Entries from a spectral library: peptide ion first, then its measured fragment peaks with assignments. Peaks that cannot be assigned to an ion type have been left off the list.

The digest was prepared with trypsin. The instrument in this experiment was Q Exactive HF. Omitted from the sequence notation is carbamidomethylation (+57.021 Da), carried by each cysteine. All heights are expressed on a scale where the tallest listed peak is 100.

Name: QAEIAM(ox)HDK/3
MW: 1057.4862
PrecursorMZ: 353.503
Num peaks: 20
102.06 47 imm E
110.07 40 imm H
129.10 49 y1-H2O+
130.09 32 y1-NH3+
147.11 37 y1+
182.09 19 b2-H2O+
183.08 58 b2-NH3+
262.14 51 y2+
273.62 24 y4++
311.13 71 b3-H2O+
347.50 18 prec-H2O+++
381.19 21 y3-H2O+
399.20 100 y3+
421.20 70 y7-H2O++
424.22 75 b4-H2O+
482.24 66 y4-CH4SO+
495.25 48 b5-H2O+
546.23 50 y4+
553.27 79 y5-CH4SO+
617.27 75 y5+
Conf.: secure, 99%